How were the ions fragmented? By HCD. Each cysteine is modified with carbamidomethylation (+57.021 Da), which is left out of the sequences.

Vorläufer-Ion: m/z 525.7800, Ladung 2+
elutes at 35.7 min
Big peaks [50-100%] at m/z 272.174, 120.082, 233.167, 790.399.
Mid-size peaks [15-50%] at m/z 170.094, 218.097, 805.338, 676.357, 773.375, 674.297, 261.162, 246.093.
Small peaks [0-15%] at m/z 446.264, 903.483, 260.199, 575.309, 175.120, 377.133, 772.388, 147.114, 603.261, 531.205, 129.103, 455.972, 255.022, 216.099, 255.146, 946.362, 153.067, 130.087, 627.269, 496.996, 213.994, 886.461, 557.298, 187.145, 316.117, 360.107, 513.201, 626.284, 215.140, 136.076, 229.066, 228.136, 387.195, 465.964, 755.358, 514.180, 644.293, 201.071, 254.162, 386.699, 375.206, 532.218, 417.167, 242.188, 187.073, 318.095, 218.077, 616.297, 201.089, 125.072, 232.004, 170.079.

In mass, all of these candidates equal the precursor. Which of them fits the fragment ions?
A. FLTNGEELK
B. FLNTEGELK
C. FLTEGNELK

Answer B: FLNTEGELK.

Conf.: almost certain
Fragment assignments: {"120.08": "imm. F", "129.10": "y1-H2O", "130.09": "y1-NH3", "147.11": "y1", "187.07": "internal-EG", "216.10": "internal-NT", "228.14": "internal-LN", "233.17": "a2", "242.19": "y2-H2O", "260.20": "y2", "261.16": "b2", "316.12": "internal-EGE", "375.21": "b3", "386.70": "y7-H2O++", "387.20": "y7-NH3++", "417.17": "internal-TEGE", "446.26": "y4", "557.30": "y5-H2O", "575.31": "y5", "676.36": "y6", "772.39": "y7-H2O", "773.38": "y7-NH3", "790.40": "y7", "886.46": "y8-NH3", "903.48": "y8"}